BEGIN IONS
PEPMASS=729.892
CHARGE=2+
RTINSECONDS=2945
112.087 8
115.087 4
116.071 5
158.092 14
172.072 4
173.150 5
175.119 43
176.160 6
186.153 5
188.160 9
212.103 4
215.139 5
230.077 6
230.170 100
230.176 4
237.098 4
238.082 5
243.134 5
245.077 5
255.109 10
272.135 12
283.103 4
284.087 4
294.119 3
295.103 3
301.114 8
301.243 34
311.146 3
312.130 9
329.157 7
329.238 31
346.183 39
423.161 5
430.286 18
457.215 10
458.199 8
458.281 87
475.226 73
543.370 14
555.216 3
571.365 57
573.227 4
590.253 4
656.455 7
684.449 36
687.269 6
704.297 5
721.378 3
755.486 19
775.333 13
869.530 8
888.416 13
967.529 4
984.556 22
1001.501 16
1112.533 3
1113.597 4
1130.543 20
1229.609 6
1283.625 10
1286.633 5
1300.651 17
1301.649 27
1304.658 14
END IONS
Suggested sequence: (+229.16)-VEIIANDQ(+0.98)GNR
Certainty: 0.75
Lower-ranked matches: (+229.16)-VEILANDQ(+0.98)GNR (confidence 0.20)
The sequence fits with Ile and with Leu.
Observed mass: 1457.769 Da
Peak annotations (top candidate):
* 112.087 = immonium R-NH3
* 158.092 = y1-NH3
* 172.072 = int(GN)
* 175.119 = y1
* 215.139 = int(EI-CO)
* 230.077 = int(ND)
* 230.170 = intact tag
* 243.134 = int(EI)
* 245.077 = int(DQ(+0.98))
* 272.135 = y2-NH3
* 301.114 = int(AND)
* 301.243 = a1
* 329.157 = y3-NH3
* 329.238 = b1
* 346.183 = y3
* 430.286 = a2
* 457.215 = y4-H2O
* 458.199 = y4-NH3
* 458.281 = b2
* 475.226 = y4
* 543.370 = a3
* 571.365 = b3
* 573.227 = y5-NH3
* 590.253 = y5
* 656.455 = a4
* 684.449 = b4
* 687.269 = y6-NH3
* 704.297 = y6
* 721.378 = precursor-NH3²⁺
* 755.486 = b5
* 775.333 = y7
* 869.530 = b6
* 888.416 = y8
* 967.529 = b7-NH3
* 984.556 = b7
* 1001.501 = y9
* 1112.533 = y10-H2O
* 1113.597 = b8
* 1130.543 = y10

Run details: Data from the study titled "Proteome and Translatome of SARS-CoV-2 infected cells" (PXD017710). Origin (species): Homo sapiens. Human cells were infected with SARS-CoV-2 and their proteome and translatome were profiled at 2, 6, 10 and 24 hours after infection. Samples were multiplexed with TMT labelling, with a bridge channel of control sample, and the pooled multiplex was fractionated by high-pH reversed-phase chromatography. Sample details: run type: fraction series; material: cells; fraction: 2. The proteins had been digested by trypsin. Instrument: Q Exactive HF, HCD.